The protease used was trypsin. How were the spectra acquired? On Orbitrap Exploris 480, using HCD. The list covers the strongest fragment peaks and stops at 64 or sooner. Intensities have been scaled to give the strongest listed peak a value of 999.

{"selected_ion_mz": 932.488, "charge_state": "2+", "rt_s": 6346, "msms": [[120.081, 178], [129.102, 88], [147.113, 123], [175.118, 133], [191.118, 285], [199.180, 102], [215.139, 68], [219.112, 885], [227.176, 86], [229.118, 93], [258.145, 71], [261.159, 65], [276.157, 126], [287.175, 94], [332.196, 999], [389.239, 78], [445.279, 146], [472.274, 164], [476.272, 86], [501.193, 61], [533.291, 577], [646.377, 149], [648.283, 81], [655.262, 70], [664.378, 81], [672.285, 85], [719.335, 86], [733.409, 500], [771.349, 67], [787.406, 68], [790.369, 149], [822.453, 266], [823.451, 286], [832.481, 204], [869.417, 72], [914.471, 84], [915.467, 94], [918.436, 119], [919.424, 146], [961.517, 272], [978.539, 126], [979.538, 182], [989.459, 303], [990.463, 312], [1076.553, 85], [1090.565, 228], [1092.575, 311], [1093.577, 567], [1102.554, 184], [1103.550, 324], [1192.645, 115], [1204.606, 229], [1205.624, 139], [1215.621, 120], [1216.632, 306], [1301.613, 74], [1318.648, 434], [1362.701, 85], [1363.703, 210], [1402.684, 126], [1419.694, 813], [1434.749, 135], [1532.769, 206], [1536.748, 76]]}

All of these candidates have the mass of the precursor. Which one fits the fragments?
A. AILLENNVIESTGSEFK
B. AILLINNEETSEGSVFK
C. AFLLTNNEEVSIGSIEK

C
Matched b and y fragment ions: 1 for A, 1 for B and 17 for C.

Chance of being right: 99%
What each peak is:
| m/z | ion |
|---|---|
| 120.081 | immonium F |
| 129.102 | y1-H2O |
| 147.113 | y1 |
| 191.118 | a2 |
| 199.180 | internal LL-CO |
| 215.139 | internal LT |
| 219.112 | b2 |
| 227.176 | internal LL |
| 229.118 | internal EV |
| 258.145 | y2-H2O |
| 261.159 | internal FL |
| 276.157 | y2 |
| 332.196 | b3 |
| 389.239 | y3 |
| 445.279 | b4 |
| 476.272 | y4 |
| 533.291 | y5 |
| 646.377 | y6 |
| 733.409 | y7 |
| 832.481 | y8 |
| 961.517 | y9 |
| 1090.565 | y10 |
| 1204.606 | y11 |
| 1301.613 | y12-NH3 |
| 1318.648 | y12 |
| 1402.684 | y13-NH3 |
| 1419.694 | y13 |
| 1532.769 | y14 |